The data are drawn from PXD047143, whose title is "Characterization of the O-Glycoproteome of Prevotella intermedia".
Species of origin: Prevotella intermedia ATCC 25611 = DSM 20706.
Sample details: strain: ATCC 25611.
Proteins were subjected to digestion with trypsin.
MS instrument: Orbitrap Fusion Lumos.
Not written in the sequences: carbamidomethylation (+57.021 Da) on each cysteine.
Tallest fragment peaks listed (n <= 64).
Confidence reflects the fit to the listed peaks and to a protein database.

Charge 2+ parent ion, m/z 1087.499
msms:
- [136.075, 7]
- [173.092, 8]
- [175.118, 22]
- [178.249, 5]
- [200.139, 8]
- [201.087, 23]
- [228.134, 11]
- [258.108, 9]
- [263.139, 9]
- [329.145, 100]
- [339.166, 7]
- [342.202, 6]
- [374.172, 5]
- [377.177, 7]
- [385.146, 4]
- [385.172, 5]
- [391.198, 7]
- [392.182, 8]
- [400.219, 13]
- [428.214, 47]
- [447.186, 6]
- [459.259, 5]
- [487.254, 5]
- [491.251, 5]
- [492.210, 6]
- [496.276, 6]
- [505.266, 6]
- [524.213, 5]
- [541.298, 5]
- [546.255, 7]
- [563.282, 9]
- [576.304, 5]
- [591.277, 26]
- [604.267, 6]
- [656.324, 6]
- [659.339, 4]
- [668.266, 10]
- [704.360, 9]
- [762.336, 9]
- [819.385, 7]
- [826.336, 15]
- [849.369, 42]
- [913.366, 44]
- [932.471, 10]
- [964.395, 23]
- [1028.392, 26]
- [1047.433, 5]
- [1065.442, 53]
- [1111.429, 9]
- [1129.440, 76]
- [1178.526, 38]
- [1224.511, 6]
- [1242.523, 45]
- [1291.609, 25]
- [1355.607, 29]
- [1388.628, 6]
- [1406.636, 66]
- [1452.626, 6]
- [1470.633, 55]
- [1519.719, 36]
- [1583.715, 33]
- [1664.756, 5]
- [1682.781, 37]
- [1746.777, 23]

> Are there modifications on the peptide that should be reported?
The answer is yes: oxidation on M17.

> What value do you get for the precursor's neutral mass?
Applying (m/z − 1.00728) × 2 yields 2172.983 Da.

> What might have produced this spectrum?
AEQVYIDLLTDSGTGSM(+15.99)SDR
Confidence in the match: 0.99

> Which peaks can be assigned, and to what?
[(136.08, "Y immonium"), (173.09, "a2"), (175.12, "y1"), (200.14, "int. QV-CO"), (201.09, "b2"), (228.13, "int. QV"), (258.11, "int. EQ"), (263.14, "int. VY"), (329.15, "b3"), (342.20, "int. IDL"), (377.18, "y3"), (391.20, "int. QVY"), (392.18, "int. YID"), (400.22, "a4"), (428.21, "b4"), (491.25, "int. VYID"), (505.27, "int. YIDL"), (524.21, "y4"), (563.28, "a5"), (591.28, "b5"), (604.27, "y6-CH4SO"), (668.27, "y6"), (704.36, "b6"), (762.34, "y8-CH4SO"), (819.39, "b7"), (826.34, "y8"), (849.37, "y9-CH4SO"), (913.37, "y9"), (932.47, "b8"), (964.40, "y10-CH4SO"), (1028.39, "y10"), (1065.44, "y11-CH4SO"), (1111.43, "y11-H2O"), (1129.44, "y11"), (1178.53, "y12-CH4SO"), (1224.51, "y12-H2O"), (1242.52, "y12"), (1291.61, "y13-CH4SO"), (1355.61, "y13"), (1406.64, "y14-CH4SO"), (1452.63, "y14-H2O"), (1470.63, "y14"), (1519.72, "y15-CH4SO"), (1583.72, "y15"), (1682.78, "y16-CH4SO"), (1746.78, "y16")]